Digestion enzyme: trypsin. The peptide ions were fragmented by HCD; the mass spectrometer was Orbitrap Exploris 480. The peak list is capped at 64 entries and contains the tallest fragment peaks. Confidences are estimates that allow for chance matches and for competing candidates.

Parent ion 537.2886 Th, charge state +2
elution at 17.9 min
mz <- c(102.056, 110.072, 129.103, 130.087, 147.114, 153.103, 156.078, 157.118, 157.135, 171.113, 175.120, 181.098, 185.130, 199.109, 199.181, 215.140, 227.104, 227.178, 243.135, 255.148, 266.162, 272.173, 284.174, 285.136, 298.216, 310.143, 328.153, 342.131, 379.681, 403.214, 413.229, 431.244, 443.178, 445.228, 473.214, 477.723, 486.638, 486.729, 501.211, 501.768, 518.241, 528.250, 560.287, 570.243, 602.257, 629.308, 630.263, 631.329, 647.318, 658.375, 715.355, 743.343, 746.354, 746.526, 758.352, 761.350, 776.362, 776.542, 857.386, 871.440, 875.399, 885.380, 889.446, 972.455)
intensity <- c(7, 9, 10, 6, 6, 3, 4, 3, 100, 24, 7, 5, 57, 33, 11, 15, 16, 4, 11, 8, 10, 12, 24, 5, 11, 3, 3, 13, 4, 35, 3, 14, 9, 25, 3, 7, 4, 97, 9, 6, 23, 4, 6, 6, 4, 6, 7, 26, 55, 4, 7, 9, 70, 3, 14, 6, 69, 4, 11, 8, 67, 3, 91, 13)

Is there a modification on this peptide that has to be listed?
No modification to report.

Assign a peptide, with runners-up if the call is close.
ALLESEFHK
Probability: 99%
Other candidates: -

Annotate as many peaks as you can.
| m/z | ion |
|---|---|
| 102.056 | immonium E |
| 110.072 | immonium H |
| 129.103 | y1-18 |
| 130.087 | y1-17 |
| 147.114 | y1 |
| 157.135 | a2 |
| 185.130 | b2 |
| 199.181 | LL-28 internal |
| 215.140 | LE-28 internal |
| 227.178 | LL internal |
| 243.135 | LE internal |
| 266.162 | y2-18 |
| 284.174 | y2 |
| 285.136 | FH internal |
| 298.216 | b3 |
| 379.681 | y6-18^2 |
| 413.229 | y3-18 |
| 431.244 | y3 |
| 445.228 | y7^2 |
| 501.211 | SEFH internal |
| 501.768 | y8^2 |
| 560.287 | y4 |
| 629.308 | y5-18 |
| 647.318 | y5 |
| 758.352 | y6-18 |
| 776.362 | y6 |
| 871.440 | y7-18 |
| 889.446 | y7 |
Looks chimeric with: TPEDLDMPR, 2+, precursor 537.25. Ions: y1 175.120, b2 199.109, y2 272.173, b3 328.153, y3 403.214, b4 443.178, y4 518.241, y5 631.329, y6 746.354, y7 875.399, y8 972.455